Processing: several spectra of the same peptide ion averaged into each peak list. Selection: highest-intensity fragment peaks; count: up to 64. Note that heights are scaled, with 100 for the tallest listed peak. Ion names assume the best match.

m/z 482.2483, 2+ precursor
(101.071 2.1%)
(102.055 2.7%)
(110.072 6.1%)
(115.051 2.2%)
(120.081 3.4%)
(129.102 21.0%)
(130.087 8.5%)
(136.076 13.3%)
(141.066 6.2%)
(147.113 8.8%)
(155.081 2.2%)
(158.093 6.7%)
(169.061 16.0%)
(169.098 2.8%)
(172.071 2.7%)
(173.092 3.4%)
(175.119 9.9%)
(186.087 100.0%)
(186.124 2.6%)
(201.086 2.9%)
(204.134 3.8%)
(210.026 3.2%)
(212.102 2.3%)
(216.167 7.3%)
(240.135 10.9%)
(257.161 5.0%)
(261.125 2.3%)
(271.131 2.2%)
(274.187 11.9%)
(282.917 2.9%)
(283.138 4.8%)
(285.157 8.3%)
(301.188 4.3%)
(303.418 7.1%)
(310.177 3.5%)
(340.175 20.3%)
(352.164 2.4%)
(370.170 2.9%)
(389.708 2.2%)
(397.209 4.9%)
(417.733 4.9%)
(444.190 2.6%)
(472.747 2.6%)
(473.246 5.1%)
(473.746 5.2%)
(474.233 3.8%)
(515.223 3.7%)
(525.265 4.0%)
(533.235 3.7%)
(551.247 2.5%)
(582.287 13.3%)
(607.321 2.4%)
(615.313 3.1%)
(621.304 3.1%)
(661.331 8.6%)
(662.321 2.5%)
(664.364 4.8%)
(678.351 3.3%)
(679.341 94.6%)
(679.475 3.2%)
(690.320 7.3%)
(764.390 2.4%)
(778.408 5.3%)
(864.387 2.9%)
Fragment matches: {"147.11": "y1", "310.18": "y2", "397.21": "y3", "525.27": "y5", "582.29": "y6", "679.34": "y7", "340.18": "y7(2+)", "778.41": "y8", "389.71": "y8(2+)", "186.09": "b2", "285.16": "b3", "129.10": "y1-18", "130.09": "y1-17", "283.14": "y6-17(2+)", "661.33": "y7-18", "662.32": "y7-17", "169.06": "b2-17", "158.09": "a2", "257.16": "a3", "473.25": "parent-18(2+)", "115.05": "int. GG", "155.08": "int. PG", "212.10": "int. PGG", "370.17": "int. PGGAS", "533.24": "int. PGGASF(+15.99)", "120.08": "F immonium", "473.75": "parent-18(2+) isotope"}
Proposed sequence: ANVPGGASF(+15.99)K [99%]
Monoisotopic mass: 962.4821 Da
Intensity explained: 69%
Bonds covered: 7 of 9

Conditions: Derived from Escherichia coli. Dissociation method: HCD.